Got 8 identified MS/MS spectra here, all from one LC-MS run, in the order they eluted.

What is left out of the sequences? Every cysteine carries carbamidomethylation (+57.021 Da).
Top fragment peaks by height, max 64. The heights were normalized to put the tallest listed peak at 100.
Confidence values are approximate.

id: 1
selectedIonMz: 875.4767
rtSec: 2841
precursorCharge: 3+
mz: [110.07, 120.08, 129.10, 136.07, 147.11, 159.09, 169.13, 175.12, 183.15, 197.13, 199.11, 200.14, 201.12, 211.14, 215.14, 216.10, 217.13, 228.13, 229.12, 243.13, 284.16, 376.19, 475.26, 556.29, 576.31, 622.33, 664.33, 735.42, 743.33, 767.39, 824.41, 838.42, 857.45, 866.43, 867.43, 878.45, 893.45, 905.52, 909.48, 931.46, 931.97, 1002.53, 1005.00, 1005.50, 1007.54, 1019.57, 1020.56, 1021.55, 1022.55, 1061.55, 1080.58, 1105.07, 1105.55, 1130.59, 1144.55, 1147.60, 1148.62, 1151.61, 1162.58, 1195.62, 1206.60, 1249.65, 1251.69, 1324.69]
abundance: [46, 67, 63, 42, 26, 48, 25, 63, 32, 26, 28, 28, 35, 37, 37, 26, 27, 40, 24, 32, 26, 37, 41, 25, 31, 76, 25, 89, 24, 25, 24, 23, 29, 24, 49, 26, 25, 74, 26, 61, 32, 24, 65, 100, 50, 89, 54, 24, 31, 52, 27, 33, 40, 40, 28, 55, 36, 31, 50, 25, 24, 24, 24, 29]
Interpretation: VASKTHGDLLEVNLQNGILFVNSR 0.90
Measured neutral mass: 2623.408 Da
Explained peaks: y1 at 175.12, y3 at 376.19, y4 at 475.26, y5 at 622.33, y6 at 735.42, y8 at 905.52, y9 at 1019.57, b9 at 909.48, b10 at 1022.55, b11 at 1151.61, b11++ at 576.31, y9-NH3 at 1002.53, y10-NH3 at 1130.59, b7-NH3 at 664.33, imm(H) at 110.07, imm(F) at 120.08

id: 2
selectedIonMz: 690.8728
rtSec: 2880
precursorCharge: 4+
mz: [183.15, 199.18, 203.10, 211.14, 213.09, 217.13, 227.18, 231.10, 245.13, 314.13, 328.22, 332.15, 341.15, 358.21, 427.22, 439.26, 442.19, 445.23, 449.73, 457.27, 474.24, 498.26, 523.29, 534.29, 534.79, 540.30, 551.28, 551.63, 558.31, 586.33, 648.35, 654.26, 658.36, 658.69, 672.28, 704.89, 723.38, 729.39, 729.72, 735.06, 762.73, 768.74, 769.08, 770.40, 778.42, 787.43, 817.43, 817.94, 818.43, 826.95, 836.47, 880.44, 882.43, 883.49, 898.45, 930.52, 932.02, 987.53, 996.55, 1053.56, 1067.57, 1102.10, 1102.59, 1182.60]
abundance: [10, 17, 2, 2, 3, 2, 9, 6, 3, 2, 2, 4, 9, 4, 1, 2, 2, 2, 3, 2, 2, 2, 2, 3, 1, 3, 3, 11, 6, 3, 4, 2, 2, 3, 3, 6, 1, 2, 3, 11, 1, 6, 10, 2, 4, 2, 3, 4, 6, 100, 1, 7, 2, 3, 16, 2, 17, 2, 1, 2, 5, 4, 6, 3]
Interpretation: LITETPDQPIPFLIDHLQSKQGNR 0.99
Measured neutral mass: 2759.462 Da
Explained peaks: y4 at 474.24, y7 at 817.43, y8 at 930.52, y9 at 1067.57, y9++ at 534.29, y10 at 1182.60, y11++ at 648.35, y12++ at 704.89, y13++ at 778.42, y14++ at 826.95, y14+++ at 551.63, y15++ at 883.49, y16++ at 932.02, y18++ at 1053.56, y19++ at 1102.10, y19+++ at 735.06, y20+++ at 768.74, b2 at 227.18, b3 at 328.22, b4 at 457.27, b5 at 558.31, b7 at 770.40, b8 at 898.45, y14-H2O++ at 817.94, y14-NH3++ at 818.43, y17-NH3++ at 987.53, b4-H2O at 439.26, b5-H2O at 540.30, b8-H2O at 880.44, a2 at 199.18, int(PI-CO) at 183.15, int(TE-CO) at 203.10, int(PI) at 211.14, int(PD) at 213.09, int(PF-CO) at 217.13, int(TE) at 231.10, int(PF) at 245.13, int(TPD) at 314.13, int(TET) at 332.15, int(PDQ) at 341.15, int(IPF) at 358.21, int(TPDQ) at 442.19, int(ITET) at 445.23, int(PDQPI) at 551.28, int(PFLID) at 586.33, int(PFLIDH) at 723.38, y20+++ 13C at 769.08

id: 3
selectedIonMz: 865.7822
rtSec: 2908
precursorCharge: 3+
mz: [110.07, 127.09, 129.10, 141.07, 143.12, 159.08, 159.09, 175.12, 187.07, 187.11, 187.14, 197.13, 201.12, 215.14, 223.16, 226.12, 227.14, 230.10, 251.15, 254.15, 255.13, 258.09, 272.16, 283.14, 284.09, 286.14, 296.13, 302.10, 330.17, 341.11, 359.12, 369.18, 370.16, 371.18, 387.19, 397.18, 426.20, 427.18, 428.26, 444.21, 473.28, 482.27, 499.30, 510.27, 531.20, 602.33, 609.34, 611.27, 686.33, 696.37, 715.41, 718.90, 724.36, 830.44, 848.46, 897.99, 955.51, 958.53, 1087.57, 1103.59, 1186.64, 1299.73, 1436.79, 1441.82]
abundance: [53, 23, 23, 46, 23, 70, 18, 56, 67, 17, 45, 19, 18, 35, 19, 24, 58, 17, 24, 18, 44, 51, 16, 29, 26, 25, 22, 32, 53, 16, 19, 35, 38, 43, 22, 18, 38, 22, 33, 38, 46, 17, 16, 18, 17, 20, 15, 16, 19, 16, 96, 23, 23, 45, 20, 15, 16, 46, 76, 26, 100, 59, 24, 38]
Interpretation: GEDGLTLDVTGTHLVEKDIENLAR 0.99
Measured neutral mass: 2594.325 Da
Explained peaks: y1 at 175.12, y4 at 473.28, y5 at 602.33, y6 at 715.41, y7 at 830.44, y8 at 958.53, y9 at 1087.57, y10 at 1186.64, y11 at 1299.73, y12 at 1436.79, y12++ at 718.90, y15++ at 848.46, y16++ at 897.99, y17++ at 955.51, b2 at 187.07, b3 at 302.10, b4 at 359.12, b3-H2O at 284.09, b4-H2O at 341.11, a2 at 159.08, int(LT-CO) at 187.14, int(LT-H2O) at 197.13, int(VT) at 201.12, int(LT) at 215.14, int(HL-CO) at 223.16, int(HL) at 251.15, int(GLT-H2O) at 254.15, int(GLT) at 272.16, int(DGL) at 286.14, int(GTH) at 296.13, int(TLD) at 330.17, int(DGLT) at 387.19, int(TGTH) at 397.18, imm(H) at 110.07

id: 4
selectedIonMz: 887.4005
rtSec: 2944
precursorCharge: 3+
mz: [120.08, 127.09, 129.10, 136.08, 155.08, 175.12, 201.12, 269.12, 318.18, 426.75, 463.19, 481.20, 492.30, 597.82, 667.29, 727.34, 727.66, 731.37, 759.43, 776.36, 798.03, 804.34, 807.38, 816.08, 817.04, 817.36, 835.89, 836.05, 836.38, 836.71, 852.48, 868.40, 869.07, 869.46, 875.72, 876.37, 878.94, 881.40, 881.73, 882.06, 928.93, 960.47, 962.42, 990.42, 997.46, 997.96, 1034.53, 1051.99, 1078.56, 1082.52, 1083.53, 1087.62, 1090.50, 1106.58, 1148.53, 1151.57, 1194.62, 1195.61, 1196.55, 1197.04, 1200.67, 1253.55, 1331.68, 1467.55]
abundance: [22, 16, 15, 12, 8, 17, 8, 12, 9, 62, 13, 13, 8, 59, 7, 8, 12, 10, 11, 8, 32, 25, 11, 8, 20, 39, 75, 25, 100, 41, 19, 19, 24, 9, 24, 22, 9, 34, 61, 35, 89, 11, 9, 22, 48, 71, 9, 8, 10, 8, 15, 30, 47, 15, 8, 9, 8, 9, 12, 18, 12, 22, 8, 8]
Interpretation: GPGGPDWHWGGCSDNIDFGRLFGR 0.90
Measured neutral mass: 2659.180 Da
Explained peaks: y1 at 175.12, y4 at 492.30, y7 at 852.48, y7++ at 426.75, y10 at 1194.62, y10++ at 597.82, y14++ at 807.38, y15++ at 835.89, y16++ at 928.93, y17++ at 997.46, y18++ at 1090.50, y20++ at 1196.55, y21+++ at 817.04, y22++ at 1253.55, b2 at 155.08, b4 at 269.12, b6 at 481.20, b7 at 667.29, b8 at 804.34, b9 at 990.42, b6-H2O at 463.19, a2 at 127.09, a9 at 962.42, prec-H2O+++ at 881.40, prec-NH3+++ at 881.73, int(LFG) at 318.18, imm(F) at 120.08, y15++ 13C at 836.38, y17++ 13C at 997.96

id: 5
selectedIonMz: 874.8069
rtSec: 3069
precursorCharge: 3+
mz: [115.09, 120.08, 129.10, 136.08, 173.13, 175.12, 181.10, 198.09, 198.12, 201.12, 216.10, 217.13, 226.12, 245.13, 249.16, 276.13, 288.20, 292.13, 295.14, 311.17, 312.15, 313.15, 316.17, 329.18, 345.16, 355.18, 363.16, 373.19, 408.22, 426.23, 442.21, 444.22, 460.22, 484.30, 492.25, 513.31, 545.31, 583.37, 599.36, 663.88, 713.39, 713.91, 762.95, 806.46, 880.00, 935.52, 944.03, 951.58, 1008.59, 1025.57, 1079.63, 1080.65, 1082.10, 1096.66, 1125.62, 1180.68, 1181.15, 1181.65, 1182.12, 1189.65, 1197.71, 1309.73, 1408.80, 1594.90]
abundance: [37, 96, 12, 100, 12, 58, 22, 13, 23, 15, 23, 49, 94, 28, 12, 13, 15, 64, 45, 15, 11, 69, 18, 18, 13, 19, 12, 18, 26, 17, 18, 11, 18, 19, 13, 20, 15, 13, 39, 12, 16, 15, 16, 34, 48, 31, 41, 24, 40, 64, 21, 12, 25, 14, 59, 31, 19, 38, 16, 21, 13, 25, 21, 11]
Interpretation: FPQSLYQFSVVETAGPGTLVGRLR 0.99
Measured neutral mass: 2621.399 Da
Explained peaks: y1 at 175.12, y2 at 288.20, y10++ at 513.31, y11 at 1096.66, y12 at 1197.71, y12++ at 599.36, y13++ at 663.88, y15++ at 762.95, y16++ at 806.46, y17++ at 880.00, y18++ at 944.03, y19++ at 1025.57, y20++ at 1082.10, y21++ at 1125.62, y22++ at 1189.65, b2 at 245.13, b3 at 373.19, b4 at 460.22, y4-NH3 at 484.30, y5-NH3 at 583.37, y9-NH3 at 951.58, y10-NH3 at 1008.59, y11-NH3 at 1079.63, y12-NH3 at 1180.68, y13-NH3 at 1309.73, y14-NH3 at 1408.80, y16-NH3 at 1594.90, y18-NH3++ at 935.52, y22-NH3++ at 1181.15, b3-H2O at 355.18, b4-H2O at 442.21, a2 at 217.13, int(SL-CO) at 173.13, int(QS-H2O) at 198.09, int(PQ-CO) at 198.12, int(SL) at 201.12, int(QS) at 216.10, int(PQ) at 226.12, int(QF) at 276.13, int(YQ) at 292.13, int(PQS-H2O) at 295.14, int(QSL-H2O) at 311.17, int(PQS) at 313.15, int(QSL) at 329.18, int(QFS-H2O) at 345.16, int(QFS) at 363.16, int(PQSL) at 426.23, int(QSLY) at 492.25, imm(F) at 120.08, imm(Y) at 136.08, y22-NH3++ 13C at 1181.65

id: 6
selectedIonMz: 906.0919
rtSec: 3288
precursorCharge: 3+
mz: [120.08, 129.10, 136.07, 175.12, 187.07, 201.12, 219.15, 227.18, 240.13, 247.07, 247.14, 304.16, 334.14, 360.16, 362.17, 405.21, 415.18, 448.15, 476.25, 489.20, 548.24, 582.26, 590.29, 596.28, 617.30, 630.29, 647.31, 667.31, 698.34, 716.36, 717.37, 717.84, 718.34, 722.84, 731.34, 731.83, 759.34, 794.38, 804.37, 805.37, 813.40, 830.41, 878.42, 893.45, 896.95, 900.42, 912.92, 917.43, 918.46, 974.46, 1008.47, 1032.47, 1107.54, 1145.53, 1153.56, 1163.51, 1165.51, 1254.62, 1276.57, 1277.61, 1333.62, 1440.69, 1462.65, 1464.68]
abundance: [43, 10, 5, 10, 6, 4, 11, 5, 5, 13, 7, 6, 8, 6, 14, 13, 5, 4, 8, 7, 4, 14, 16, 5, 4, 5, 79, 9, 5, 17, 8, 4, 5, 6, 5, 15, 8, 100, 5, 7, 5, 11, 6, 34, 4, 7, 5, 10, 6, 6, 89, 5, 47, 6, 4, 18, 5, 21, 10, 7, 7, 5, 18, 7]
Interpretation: MDIEKVNSMDLGEFVDVFGNATER 0.99
Measured neutral mass: 2715.254 Da
Explained peaks: y1 at 175.12, y2 at 304.16, y3 at 405.21, y4 at 476.25, y5 at 590.29, y6 at 647.31, y7 at 794.38, y8 at 893.45, y9 at 1008.47, y10 at 1107.54, y11 at 1254.62, y13 at 1440.69, y16++ at 900.42, b2 at 247.07, b3 at 360.16, b4 at 489.20, b5 at 617.30, b6 at 716.36, b7 at 830.41, b8 at 917.43, b10 at 1163.51, b10++ at 582.26, b11 at 1276.57, b12 at 1333.62, b12++ at 667.31, b13 at 1462.65, b13++ at 731.83, b14++ at 805.37, y6-NH3 at 630.29, b6-H2O at 698.34, b7-NH3 at 813.40, b13-H2O++ at 722.84, int(GE) at 187.07, int(FV-CO) at 219.15, int(FV) at 247.14, int(GEF) at 334.14, int(FVD) at 362.17, int(DLGE) at 415.18, int(NSMD) at 448.15, imm(F) at 120.08

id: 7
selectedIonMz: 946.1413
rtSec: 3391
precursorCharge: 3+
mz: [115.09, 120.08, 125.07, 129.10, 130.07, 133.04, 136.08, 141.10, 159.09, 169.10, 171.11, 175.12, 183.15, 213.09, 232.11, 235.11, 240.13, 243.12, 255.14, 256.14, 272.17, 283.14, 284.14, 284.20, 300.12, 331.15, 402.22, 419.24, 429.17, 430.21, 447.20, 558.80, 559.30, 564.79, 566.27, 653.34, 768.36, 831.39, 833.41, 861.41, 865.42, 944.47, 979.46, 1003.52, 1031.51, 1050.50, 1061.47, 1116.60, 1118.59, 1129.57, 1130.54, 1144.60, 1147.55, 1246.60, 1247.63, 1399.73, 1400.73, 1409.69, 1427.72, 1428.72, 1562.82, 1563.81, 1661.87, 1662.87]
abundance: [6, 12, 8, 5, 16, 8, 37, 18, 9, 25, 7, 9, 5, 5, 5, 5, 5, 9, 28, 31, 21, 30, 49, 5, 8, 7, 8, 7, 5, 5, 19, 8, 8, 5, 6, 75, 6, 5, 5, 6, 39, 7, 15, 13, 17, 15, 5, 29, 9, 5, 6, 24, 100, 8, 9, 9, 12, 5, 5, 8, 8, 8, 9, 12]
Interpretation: IGLCVNMRSLPWYVPANPDSFFPR 0.99
Measured neutral mass: 2835.402 Da
Explained peaks: y1 at 175.12, y2 at 272.17, y3 at 419.24, y5 at 653.34, y6 at 768.36, y7 at 865.42, y8 at 979.46, y9 at 1050.50, y10 at 1147.55, y12 at 1409.69, b2 at 171.11, b3 at 284.20, b8 at 944.47, b9 at 1031.51, b10 at 1144.60, b12 at 1427.72, y2-NH3 at 255.14, y3-NH3 at 402.22, a10 at 1116.60, a12 at 1399.73, int(PA-CO) at 141.10, int(PA) at 169.10, int(PD) at 213.09, int(SF) at 235.11, int(PW-CO) at 256.14, int(PAN) at 283.14, int(PW) at 284.14, int(PDS) at 300.12, int(GLC) at 331.15, int(PWY) at 447.20, imm(F) at 120.08, imm(C(cam)) at 133.04, imm(Y) at 136.08, imm(W) at 159.09, a12 13C at 1400.73, b12 13C at 1428.72

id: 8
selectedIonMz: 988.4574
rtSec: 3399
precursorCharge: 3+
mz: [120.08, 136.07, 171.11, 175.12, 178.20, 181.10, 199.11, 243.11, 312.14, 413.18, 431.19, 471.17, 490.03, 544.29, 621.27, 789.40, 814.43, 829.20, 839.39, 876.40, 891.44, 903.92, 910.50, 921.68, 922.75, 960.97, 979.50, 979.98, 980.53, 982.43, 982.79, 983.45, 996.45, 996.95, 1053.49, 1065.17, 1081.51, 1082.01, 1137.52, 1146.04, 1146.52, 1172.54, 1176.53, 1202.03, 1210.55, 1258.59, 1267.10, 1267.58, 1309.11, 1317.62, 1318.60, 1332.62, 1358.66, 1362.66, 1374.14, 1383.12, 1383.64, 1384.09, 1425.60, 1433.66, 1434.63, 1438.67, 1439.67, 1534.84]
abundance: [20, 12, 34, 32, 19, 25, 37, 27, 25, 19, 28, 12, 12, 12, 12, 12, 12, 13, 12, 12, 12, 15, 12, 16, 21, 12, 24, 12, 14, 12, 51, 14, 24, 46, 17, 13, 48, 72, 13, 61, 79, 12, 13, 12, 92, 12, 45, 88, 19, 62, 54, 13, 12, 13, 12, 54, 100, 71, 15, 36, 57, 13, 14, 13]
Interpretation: PTMTLEEGLWQAMREWQHTSNFDR 0.90
Measured neutral mass: 2962.350 Da
Explained peaks: y1 at 175.12, y7 at 876.40, y13++ at 839.39, y15++ at 996.45, y17++ at 1081.51, y18++ at 1146.04, y19++ at 1210.55, y20++ at 1267.10, y21++ at 1317.62, y22++ at 1383.12, y23++ at 1433.66, b2 at 199.11, b4 at 431.19, b5 at 544.29, y5-NH3 at 621.27, y9-H2O at 1172.54, y18-NH3++ at 1137.52, y19-NH3++ at 1202.03, y20-NH3++ at 1258.59, y21-NH3++ at 1309.11, y22-H2O++ at 1374.14, b2-H2O at 181.10, b3-H2O at 312.14, b4-H2O at 413.18, a2 at 171.11, prec-NH3+++ at 982.79, imm(F) at 120.08, y15++ 13C at 996.95, y17++ 13C at 1082.01

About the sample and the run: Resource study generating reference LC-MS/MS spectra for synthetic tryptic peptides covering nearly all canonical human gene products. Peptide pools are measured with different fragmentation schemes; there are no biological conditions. Sample conditions: run type: standard. The fragments were produced by HCD. No biological sample was used; the peptides were synthesised.